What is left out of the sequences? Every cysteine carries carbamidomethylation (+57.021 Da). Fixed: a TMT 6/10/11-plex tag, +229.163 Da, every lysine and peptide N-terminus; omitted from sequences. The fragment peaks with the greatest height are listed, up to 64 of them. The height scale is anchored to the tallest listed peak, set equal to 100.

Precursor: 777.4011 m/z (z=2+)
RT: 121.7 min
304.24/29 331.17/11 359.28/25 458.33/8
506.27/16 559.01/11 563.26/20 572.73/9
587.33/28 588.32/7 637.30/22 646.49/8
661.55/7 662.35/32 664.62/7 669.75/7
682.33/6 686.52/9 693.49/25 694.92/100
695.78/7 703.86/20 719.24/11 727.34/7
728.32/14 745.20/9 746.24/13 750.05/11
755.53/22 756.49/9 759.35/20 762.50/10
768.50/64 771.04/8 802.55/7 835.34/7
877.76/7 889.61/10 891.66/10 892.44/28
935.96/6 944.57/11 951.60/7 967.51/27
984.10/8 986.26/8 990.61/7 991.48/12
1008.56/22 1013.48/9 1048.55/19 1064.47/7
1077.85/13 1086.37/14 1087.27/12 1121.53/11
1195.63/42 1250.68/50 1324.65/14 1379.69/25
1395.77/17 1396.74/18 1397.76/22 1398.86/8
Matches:
- EFGVGTSTIEER (confidence 0.99)
Mass error: -3.8 ppm
Backbone bonds with an ion: 9 of 11
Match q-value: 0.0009
Protein match: unspecific monooxygenase (Cyp2t1, E9PSZ7)
Protein positions: 148-159
Taxon: Rattus norvegicus
Order taken from the database: T6-T8
Fragment matches: 304.24 = y(2)+ | 835.34 = y(7)+ | 892.44 = y(8)+ | 991.48 = y(9)+ | 1048.55 = y(10)+ | 1195.63 = y(11)+ | 359.28 = b(1)+ | 506.27 = b(2)+ | 563.26 = b(3)+ | 662.35 = b(4)+ | 1008.56 = b(8)+ | 1121.53 = b(9)+ | 1250.68 = b(10)+ | 1379.69 = b(11)+ | 802.55 = b(6)-H2O+ | 990.61 = b(8)-H2O+ | 331.17 = a(1)+ | 768.50 = precursor-H2O++

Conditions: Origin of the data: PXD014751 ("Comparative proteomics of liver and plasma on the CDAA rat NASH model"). Sample source (organism): Rattus norvegicus. The proteins underwent trypsin digestion. Fragmentation by CID; spectra measured on Orbitrap Fusion Lumos. Low-resolution MS/MS; allow 0.5 m/z on fragment masses.